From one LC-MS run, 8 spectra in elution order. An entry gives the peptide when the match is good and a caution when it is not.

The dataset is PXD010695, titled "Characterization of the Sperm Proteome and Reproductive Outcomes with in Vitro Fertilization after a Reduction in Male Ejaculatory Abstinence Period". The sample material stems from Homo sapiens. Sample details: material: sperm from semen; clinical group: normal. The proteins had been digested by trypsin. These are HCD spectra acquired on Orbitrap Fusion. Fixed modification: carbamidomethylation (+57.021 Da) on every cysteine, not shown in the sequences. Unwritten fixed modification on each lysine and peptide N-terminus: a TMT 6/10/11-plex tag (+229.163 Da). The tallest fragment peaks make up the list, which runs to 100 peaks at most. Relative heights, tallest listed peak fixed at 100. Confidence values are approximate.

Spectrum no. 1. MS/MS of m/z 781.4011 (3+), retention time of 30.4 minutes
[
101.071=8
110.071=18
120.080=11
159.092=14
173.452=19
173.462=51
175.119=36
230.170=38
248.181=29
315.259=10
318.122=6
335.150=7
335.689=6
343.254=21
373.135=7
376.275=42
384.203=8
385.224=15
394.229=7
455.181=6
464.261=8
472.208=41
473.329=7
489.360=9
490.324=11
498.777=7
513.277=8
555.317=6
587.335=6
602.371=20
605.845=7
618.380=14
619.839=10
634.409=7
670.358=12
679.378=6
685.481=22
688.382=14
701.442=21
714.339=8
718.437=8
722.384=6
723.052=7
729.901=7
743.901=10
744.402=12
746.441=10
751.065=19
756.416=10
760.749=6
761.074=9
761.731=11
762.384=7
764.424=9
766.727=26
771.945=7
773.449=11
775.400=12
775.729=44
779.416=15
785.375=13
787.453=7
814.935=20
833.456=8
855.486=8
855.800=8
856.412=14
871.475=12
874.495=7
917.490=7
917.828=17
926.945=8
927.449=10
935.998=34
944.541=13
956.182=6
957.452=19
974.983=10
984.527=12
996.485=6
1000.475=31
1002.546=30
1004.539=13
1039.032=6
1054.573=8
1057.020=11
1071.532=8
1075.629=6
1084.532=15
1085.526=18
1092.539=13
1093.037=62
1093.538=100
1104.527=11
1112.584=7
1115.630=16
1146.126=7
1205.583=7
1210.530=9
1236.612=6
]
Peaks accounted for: none made
ID: no peptide assigned

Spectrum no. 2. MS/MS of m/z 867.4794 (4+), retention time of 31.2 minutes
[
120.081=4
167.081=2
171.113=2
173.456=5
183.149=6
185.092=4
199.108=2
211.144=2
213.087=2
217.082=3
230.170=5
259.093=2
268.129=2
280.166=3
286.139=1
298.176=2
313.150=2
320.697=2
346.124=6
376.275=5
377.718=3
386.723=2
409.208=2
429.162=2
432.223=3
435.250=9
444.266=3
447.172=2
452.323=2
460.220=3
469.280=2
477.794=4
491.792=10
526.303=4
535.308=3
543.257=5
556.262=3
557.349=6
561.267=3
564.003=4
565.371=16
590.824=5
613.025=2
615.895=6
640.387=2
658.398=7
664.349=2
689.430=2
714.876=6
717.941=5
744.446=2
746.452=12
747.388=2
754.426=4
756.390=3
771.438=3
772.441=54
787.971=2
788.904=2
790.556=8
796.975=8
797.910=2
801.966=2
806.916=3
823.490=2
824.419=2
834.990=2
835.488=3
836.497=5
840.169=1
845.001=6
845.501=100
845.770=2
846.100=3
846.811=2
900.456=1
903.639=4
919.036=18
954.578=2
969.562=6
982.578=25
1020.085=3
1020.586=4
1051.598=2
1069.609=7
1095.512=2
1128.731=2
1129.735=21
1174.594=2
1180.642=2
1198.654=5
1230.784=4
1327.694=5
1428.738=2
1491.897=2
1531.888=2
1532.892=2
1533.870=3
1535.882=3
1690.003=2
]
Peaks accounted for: 376.275 [y1] | 790.556 [y3] | 903.639 [y4] | 452.323 [y4(2+)] | 1129.735 [y6] | 565.371 [y6(2+)] | 1230.784 [y7] | 615.895 [y7(2+)] | 689.430 [y8(2+)] | 717.941 [y9(2+)] | 1491.897 [y10] | 746.452 [y10(2+)] | 796.975 [y11(2+)] | 1690.003 [y12] | 845.501 [y12(2+)] | 564.003 [y12(3+)] | 919.036 [y13(2+)] | 613.025 [y13(3+)] | 969.562 [y14(2+)] | 1020.085 [y15(2+)] | 444.266 [b2] | 557.349 [b3] | 658.398 [b4] | 772.441 [b5] | 982.578 [b7] | 1069.609 [b8] | 1198.654 [b9] | 1327.694 [b10] | 1428.738 [b11] | 787.971 [y11-H2O(2+)] | 836.497 [y12-H2O(2+)] | 640.387 [b4-H2O] | 754.426 [b5-H2O] | 1051.598 [b8-H2O] | 1180.642 [b9-H2O] | 744.446 [a5] | 954.578 [a7] | 171.113 [int(IG)] | 183.149 [int(PI-CO)] | 199.108 [int(PT)] | 211.144 [int(PI)] | 217.082 [int(SE)] | 259.093 [int(EE)] | 280.166 [int(PIS-H2O)] | 298.176 [int(PIS)] | 313.150 [int(TNP)] | 346.124 [int(SEE)] | 447.172 [int(SEET)] | 460.220 [int(PTGGF)] | 556.262 [int(PISEE)] | 561.267 [int(PTGGFT)] | 120.081 [imm. F] | 230.170 [tag ion] | 1020.586 [y15(2+)+i]
ID: DVLTNPISEETTTFPTGGFTPEIGKK (99%)
Modified residues: only the fixed ones; Elemental formula: C148[13C]12H255N32[15N]3O49; Mass error: +1.0 ppm; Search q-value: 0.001

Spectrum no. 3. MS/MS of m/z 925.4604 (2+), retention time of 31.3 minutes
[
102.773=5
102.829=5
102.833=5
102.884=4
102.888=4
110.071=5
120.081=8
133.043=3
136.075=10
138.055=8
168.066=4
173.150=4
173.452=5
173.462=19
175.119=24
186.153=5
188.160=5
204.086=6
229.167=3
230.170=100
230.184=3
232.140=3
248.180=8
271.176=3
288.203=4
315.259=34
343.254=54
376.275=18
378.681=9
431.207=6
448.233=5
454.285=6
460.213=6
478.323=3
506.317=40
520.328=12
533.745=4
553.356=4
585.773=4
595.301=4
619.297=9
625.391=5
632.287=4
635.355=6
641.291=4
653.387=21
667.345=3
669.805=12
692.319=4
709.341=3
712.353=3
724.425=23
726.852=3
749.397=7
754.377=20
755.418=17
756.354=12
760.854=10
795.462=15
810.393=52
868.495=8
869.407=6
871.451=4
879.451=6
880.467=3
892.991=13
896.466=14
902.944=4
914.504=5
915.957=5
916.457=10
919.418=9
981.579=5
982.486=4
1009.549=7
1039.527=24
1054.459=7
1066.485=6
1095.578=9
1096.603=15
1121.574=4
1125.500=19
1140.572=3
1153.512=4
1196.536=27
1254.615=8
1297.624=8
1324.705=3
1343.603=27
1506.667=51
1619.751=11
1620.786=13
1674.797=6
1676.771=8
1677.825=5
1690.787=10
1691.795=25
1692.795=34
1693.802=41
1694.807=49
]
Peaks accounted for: 175.119 [y1] | 288.203 [y2] | 448.233 [y3] | 595.301 [y4] | 709.341 [y5] | 810.393 [y6] | 1054.459 [y8] | 1125.500 [y9] | 1196.536 [y10] | 1343.603 [y11] | 1506.667 [y12] | 343.254 [b1] | 506.317 [b2] | 653.387 [b3] | 724.425 [b4] | 795.462 [b5] | 1039.527 [b7] | 1140.572 [b8] | 1254.615 [b9] | 1674.797 [b12] | 271.176 [y2-NH3] | 431.207 [y3-NH3] | 692.319 [y5-NH3] | 315.259 [a1] | 478.323 [a2] | 625.391 [a3] | 915.957 [p-H2O(2+)] | 916.457 [p-NH3(2+)] | 120.081 [imm. F] | 133.043 [imm. C(cam)] | 136.075 [imm. Y] | 230.170 [tag ion]
ID: IYFAAEDTNFCIR via the M+1 peak (99%)
Modified residues: only the fixed ones; Elemental formula: C81[13C]4H126N19[15N]O24S; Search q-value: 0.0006

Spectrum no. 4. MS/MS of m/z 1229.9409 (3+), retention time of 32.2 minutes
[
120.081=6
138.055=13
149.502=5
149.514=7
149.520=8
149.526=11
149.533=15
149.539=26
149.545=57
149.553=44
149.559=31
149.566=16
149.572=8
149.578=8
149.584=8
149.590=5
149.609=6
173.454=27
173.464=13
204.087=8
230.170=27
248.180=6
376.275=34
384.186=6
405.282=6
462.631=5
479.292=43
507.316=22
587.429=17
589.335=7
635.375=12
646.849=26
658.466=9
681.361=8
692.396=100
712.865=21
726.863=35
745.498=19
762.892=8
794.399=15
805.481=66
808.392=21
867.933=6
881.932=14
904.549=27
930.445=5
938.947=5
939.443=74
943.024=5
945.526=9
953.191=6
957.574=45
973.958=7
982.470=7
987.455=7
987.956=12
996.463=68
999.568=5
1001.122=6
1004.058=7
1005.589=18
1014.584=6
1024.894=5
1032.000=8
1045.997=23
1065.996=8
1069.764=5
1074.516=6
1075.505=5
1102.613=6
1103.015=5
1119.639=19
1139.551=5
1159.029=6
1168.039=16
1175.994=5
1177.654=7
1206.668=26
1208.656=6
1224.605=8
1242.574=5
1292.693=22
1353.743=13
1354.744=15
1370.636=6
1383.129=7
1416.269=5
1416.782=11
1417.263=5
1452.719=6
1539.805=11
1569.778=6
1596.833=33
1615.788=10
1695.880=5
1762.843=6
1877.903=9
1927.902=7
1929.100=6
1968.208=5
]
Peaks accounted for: 376.275 [y1] | 507.316 [y2] | 635.375 [y3] | 692.396 [y4] | 805.481 [y5] | 904.549 [y6] | 1005.589 [y7] | 1119.639 [y8] | 1206.668 [y9] | 1353.743 [y10] | 1539.805 [y12] | 1596.833 [y13] | 1695.880 [y14] | 587.429 [b1] | 658.466 [b2] | 745.498 [b3] | 957.574 [b5] | 479.292 [b5(2+)] | 1177.654 [b7] | 589.335 [b7(2+)] | 1292.693 [b8] | 646.849 [b8(2+)] | 1452.719 [b9] | 726.863 [b9(2+)] | 1615.788 [b10] | 808.392 [b10(2+)] | 1762.843 [b11] | 881.932 [b11(2+)] | 939.443 [b12(2+)] | 996.463 [b13(2+)] | 1045.997 [b14(2+)] | 1074.516 [b15(2+)] | 1103.015 [b16(2+)] | 1102.613 [y8-NH3] | 930.445 [b12-H2O(2+)] | 987.455 [b13-H2O(2+)] | 987.956 [b13-NH3(2+)] | 1065.996 [b15-NH3(2+)] | 1159.029 [b17-NH3(2+)] | 1383.129 [b21-H2O(2+)] | 120.081 [imm. F] | 230.170 [tag ion] | 1354.744 [y10+i]
ID: KASPDGYDCYFDNVGGEFSNTVIGQMK via the M+1 peak (99%)
Modified residues: only the fixed ones; Elemental formula: C154[13C]12H251N36[15N]3O51S2; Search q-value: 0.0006

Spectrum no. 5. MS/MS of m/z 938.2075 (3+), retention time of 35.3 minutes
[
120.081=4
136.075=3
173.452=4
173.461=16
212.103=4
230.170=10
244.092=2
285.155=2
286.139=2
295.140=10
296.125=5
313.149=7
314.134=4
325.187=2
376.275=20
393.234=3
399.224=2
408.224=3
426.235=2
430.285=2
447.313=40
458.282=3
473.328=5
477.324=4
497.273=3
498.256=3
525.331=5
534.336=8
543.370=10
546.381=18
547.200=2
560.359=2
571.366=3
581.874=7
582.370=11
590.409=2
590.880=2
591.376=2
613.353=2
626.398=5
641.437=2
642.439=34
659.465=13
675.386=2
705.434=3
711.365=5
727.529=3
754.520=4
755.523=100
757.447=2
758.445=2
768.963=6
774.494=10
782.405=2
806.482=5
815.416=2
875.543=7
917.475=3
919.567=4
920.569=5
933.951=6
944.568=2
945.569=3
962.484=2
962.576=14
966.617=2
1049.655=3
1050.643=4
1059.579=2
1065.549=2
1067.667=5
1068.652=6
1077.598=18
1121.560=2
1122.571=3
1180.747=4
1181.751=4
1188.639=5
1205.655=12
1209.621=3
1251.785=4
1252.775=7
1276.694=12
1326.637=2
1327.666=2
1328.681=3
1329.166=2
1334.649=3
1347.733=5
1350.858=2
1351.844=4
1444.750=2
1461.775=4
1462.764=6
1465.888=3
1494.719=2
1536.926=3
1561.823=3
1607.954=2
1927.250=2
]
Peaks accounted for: 376.275 [y1] | 447.313 [y2] | 546.381 [y3] | 659.465 [y4] | 774.494 [y5] | 875.543 [y6] | 962.576 [y7] | 1077.598 [y8] | 1205.655 [y9] | 1276.694 [y10] | 1347.733 [y11] | 1462.764 [y12] | 1561.823 [y13] | 430.285 [b2] | 543.370 [b3] | 642.439 [b4] | 755.523 [b5] | 966.617 [b7] | 1067.667 [b8] | 1180.747 [b9] | 1251.785 [b10] | 1350.858 [b11] | 1465.888 [b12] | 1536.926 [b13] | 1607.954 [b14] | 944.568 [y7-H2O] | 1059.579 [y8-H2O] | 1188.639 [y9-NH3] | 1444.750 [y12-H2O] | 1049.655 [b8-H2O] | 1050.643 [b8-NH3] | 727.529 [a5] | 212.103 [int(PN)] | 244.092 [int(QD)] | 286.139 [int(AVN[+0.9840])] | 295.140 [int(PNT-H2O)] | 313.149 [int(PNT)] | 325.187 [int(IPN)] | 399.224 [int(LAVN[+0.9840])] | 426.235 [int(IPNT)] | 497.273 [int(PNTLA)] | 230.170 [tag ion] | 1181.751 [b9+i]
ID: SLLVIPNTLAVN[+0.9840]AAQDSTDLVAK (95%)
Modified residues: deamidation on N12; Elemental formula: C119[13C]8H216N28[15N]2O40; Mass error: +0.3 ppm; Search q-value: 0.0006

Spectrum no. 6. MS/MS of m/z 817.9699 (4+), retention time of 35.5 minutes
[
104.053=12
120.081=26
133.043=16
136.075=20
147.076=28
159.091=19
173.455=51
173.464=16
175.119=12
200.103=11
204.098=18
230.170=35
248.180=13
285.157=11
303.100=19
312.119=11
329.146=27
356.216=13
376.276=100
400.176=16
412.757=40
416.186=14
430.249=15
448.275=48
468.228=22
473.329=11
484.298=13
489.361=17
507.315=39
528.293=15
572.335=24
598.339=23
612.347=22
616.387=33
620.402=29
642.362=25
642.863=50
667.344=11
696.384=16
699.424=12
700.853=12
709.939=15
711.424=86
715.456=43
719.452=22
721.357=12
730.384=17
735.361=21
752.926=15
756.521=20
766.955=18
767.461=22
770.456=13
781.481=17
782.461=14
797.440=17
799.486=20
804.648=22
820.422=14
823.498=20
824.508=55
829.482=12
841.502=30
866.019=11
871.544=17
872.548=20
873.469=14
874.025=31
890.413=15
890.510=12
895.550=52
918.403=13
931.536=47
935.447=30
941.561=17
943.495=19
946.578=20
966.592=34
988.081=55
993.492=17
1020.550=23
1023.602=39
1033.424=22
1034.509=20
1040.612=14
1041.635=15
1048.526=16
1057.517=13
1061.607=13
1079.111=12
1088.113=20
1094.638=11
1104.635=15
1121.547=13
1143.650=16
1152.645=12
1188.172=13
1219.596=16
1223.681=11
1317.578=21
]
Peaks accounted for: 376.276 [y1] | 489.361 [y2] | 719.452 [y4] | 946.578 [y6] | 1061.607 [y7] | 709.939 [y8(2+)] | 766.955 [y9(2+)] | 823.498 [y10(2+)] | 874.025 [y11(2+)] | 931.536 [y12(2+)] | 988.081 [y13(2+)] | 1023.602 [y14(2+)] | 1088.113 [y15(2+)] | 430.249 [b2] | 598.339 [b4] | 711.424 [b5] | 824.508 [b6] | 895.550 [b7] | 966.592 [b8] | 1094.638 [b9] | 1223.681 [b10] | 1104.635 [b17(2+)] | 1079.111 [y15-H2O(2+)] | 1143.650 [y16-NH3(2+)] | 329.146 [int(AQE)] | 230.170 [tag ion] | 767.461 [y9(2+)+i]
ID: AEPALLAAQEALDTLNKN[+0.9840]NLTELK (95%) or AEPALLAAQEALDTLNKNN[+0.9840]LTELK (5%)
Modified residues: deamidation on N18; Elemental formula: C136[13C]12H249N32[15N]3O46; Mass error: -0.9 ppm; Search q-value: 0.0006

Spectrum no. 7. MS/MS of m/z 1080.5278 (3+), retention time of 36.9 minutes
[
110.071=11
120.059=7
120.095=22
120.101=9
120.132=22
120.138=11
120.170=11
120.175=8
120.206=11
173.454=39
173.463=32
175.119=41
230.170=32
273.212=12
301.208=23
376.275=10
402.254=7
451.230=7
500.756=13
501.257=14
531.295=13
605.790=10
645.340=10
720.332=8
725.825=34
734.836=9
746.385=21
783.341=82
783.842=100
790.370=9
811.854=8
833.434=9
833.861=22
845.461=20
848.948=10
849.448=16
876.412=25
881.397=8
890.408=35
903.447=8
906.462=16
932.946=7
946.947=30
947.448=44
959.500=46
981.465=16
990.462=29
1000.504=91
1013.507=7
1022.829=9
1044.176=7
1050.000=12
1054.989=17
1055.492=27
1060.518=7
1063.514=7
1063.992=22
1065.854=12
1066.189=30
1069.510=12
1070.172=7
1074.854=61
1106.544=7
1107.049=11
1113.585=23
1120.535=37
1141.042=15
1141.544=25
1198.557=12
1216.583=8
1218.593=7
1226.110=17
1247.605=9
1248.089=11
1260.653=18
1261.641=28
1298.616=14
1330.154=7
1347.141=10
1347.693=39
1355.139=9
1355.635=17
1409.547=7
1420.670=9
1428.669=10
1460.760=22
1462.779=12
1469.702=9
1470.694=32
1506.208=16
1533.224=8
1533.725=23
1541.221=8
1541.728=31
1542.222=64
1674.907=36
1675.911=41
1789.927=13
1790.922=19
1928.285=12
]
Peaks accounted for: 175.119 [y1] | 451.230 [y3] | 790.370 [y6] | 903.447 [y7] | 1000.504 [y8] | 500.756 [y8(2+)] | 1113.585 [y9] | 1260.653 [y10] | 1347.693 [y11] | 1460.760 [y12] | 1674.907 [y14] | 1789.927 [y15] | 1141.042 [y19(2+)] | 1247.605 [y21(2+)] | 1355.139 [y23(2+)] | 301.208 [b1] | 402.254 [b2] | 531.295 [b3] | 645.340 [b4] | 746.385 [b5] | 845.461 [b6] | 959.500 [b7] | 1216.583 [b9] | 1533.224 [b25(2+)] | 1198.557 [b9-H2O] | 273.212 [a1] | 1074.854 [p-NH3(3+)] | 110.071 [imm. H] | 230.170 [tag ion] | 501.257 [y8(2+)+i] | 1141.544 [y19(2+)+i] | 1355.635 [y23(2+)+i] | 1533.725 [b25(2+)+i] | 1675.911 [y14+i] | 1790.922 [y15+i]
ID: ATENTVNPCPDDTLISFLPLAHMFER and a sodium ion in place of a proton (+21.982 Da), position not fixed by the fragments (90%)

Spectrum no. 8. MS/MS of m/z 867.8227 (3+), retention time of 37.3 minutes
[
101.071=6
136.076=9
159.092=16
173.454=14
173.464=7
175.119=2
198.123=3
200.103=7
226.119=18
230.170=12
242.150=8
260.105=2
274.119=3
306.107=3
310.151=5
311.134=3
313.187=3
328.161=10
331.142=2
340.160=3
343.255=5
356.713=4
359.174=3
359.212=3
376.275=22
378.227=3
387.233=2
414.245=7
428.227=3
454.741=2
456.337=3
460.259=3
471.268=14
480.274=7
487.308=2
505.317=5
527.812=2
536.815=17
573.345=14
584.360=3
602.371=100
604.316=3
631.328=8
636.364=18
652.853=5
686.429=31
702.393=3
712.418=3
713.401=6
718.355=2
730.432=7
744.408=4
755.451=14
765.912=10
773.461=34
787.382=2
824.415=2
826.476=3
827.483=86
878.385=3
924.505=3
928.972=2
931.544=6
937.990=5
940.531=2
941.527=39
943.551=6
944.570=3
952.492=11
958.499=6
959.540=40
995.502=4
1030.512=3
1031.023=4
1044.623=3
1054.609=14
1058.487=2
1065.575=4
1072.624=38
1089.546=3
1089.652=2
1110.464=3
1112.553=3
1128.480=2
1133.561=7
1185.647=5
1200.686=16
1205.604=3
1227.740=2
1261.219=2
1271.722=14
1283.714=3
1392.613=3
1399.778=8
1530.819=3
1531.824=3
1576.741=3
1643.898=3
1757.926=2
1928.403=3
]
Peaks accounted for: 376.275 [y1] | 505.317 [y2] | 602.371 [y3] | 730.432 [y4] | 827.483 [y5] | 414.245 [y5(2+)] | 941.527 [y6] | 471.268 [y6(2+)] | 1054.609 [y7] | 527.812 [y7(2+)] | 359.212 [b1] | 460.259 [b2] | 573.345 [b3] | 686.429 [b4] | 773.461 [b5] | 959.540 [b6] | 1072.624 [b7] | 1200.686 [b8] | 1271.722 [b9] | 1399.778 [b10] | 487.308 [y2-H2O] | 584.360 [y3-H2O] | 712.418 [y4-H2O] | 713.401 [y4-NH3] | 356.713 [y4-H2O(2+)] | 924.505 [y6-NH3] | 755.451 [b5-H2O] | 931.544 [a6] | 1044.623 [a7] | 198.123 [int(PQ-CO)] | 200.103 [int(QA)] | 226.119 [int(PQ)] | 242.150 [int(LQ)] | 274.119 [int(SW)] | 313.187 [int(LQA)] | 328.161 [int(QAQ)] | 340.160 [int(NPQ)] | 428.227 [int(WLQ)] | 101.071 [imm. Q] | 159.092 [imm. W] | 230.170 [tag ion]
ID: ETLISWLQAQM[+15.9949]LNPQPEK via the M+1 peak (90%)
Modified residues: oxidation on M11; Elemental formula: C111[13C]8H192N26[15N]2O34S; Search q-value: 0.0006